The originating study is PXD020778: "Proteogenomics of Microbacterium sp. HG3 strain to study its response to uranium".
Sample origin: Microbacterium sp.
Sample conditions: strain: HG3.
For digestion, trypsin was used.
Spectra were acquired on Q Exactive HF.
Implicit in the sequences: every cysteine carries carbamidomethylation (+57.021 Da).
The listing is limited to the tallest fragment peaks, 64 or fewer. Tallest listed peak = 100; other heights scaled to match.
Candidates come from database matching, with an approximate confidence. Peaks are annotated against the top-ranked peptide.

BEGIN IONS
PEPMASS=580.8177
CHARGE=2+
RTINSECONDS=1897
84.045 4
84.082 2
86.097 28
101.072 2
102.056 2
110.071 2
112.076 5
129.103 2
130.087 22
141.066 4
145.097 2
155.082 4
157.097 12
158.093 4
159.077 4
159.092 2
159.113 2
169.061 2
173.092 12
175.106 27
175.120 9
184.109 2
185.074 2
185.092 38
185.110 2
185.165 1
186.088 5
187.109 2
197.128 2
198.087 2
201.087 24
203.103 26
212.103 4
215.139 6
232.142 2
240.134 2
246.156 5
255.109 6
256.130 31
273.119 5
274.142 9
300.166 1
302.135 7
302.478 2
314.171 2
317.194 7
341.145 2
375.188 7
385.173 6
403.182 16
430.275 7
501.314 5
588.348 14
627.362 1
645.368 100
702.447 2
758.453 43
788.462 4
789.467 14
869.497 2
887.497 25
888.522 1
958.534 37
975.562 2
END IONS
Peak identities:
645.368	y7+
758.453	y8+
185.092	b2-H2O+
958.534	y10+
256.130	b3-H2O+
86.097	imm L/I
175.106	a2+
203.103	b2+
887.497	y9+
201.087	int. AE
403.182	b4+
588.348	y6+
173.092	int. TA
175.120	y1+
274.142	b3+
302.135	int. TAE
430.275	y4+
375.188	a4+
317.194	y3+
385.173	b4-H2O+
501.314	y5+
246.156	y2+
84.045	imm E-H2O
159.077	int. SA
155.082	int. TA-H2O
158.093	y1-NH3+
141.066	int. SA-H2O
314.171	int. AEI
102.056	imm E
145.097	int. TA-CO
627.362	y7-H2O+
300.166	y3-NH3+
ID: TTAEIGSAIAAR (99%)
Monoisotopic mass: 1159.6197 Da
Mass error: +1.0 ppm
Intensity explained: 81%
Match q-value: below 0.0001
Observed mass: 1159.621 Da
Order not fixed by the main ion series: none